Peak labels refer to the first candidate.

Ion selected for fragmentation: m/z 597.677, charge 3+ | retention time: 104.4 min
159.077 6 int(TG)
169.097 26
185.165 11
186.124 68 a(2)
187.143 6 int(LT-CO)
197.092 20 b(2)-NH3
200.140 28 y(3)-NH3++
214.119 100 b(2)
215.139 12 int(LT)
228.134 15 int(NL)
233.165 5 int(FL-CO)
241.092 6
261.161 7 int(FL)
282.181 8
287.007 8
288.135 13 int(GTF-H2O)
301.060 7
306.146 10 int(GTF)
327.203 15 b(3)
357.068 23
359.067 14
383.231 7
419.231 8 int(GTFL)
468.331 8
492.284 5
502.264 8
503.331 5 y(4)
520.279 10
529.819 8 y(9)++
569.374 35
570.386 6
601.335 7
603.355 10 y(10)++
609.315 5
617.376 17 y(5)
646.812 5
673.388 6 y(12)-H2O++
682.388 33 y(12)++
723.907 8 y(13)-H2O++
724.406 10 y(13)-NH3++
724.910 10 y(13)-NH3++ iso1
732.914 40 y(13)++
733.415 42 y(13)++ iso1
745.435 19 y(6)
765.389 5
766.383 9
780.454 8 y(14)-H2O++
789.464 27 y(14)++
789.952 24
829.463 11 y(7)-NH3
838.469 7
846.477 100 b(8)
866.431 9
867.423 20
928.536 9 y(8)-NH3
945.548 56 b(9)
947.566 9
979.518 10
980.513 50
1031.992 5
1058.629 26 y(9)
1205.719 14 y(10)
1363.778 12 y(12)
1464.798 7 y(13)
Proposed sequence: VNLTGTFLVTQNSLRK, firm, 99%
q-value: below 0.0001
Protein match: 3-oxoacyl-[acyl-carrier-protein] reductase FabG (fabG, O67610)
Residues: 115-130
Measured neutral mass: 1790.009 Da

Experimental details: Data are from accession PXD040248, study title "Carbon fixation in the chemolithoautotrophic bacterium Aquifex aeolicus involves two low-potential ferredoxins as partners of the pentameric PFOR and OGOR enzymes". organism=Aquifex aeolicus. Sample conditions: strain: VF5; material: cells; medium: SME mineral medium with H2/CO2 and thiosulfate; time: late exponential phase; extract: soluble fraction. The protease used was trypsin. The instrument was Q Exactive, and the fragmentation method was HCD.